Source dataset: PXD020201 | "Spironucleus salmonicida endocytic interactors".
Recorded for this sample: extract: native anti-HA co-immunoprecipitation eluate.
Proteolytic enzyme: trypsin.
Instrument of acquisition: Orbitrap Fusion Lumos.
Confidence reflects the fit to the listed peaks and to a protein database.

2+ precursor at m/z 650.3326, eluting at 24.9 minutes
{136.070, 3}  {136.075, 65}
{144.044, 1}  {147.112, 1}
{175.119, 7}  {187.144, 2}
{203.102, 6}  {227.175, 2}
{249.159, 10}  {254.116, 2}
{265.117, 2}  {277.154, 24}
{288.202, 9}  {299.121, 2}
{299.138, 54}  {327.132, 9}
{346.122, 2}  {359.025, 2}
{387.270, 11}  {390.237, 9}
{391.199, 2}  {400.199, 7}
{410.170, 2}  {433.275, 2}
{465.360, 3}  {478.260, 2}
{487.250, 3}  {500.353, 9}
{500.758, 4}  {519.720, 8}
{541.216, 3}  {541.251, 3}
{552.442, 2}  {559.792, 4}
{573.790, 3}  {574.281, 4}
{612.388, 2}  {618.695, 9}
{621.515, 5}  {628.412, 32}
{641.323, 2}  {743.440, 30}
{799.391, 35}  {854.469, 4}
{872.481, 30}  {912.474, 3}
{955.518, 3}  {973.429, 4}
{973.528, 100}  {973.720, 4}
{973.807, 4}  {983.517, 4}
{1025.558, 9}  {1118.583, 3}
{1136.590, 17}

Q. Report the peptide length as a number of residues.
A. Its length is 10 residues.

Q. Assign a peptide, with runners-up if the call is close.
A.
- YYTEDQIVLR (0.99)

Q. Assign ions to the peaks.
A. 175.119 (y1), 288.202 (y2), 387.270 (y3), 500.353 (y4), 628.412 (y5), 743.440 (y6), 872.481 (y7), 973.528 (y8), 1136.590 (y9), 327.132 (b2), 854.469 (y7-H2O), 955.518 (y8-H2O), 478.260 (y8-H2O 2+), 1118.583 (y9-H2O), 559.792 (y9-H2O 2+), 410.170 (b3-H2O), 299.138 (a2), 641.323 (prec-H2O 2+), 265.117 (internal YT), 346.122 (internal TED), 136.075 (immonium Y)

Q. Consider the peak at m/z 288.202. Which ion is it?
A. The ion observed at m/z 288.202 is y2. It represents the last 2 residues (LR), charge 1+.

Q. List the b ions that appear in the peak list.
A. b2.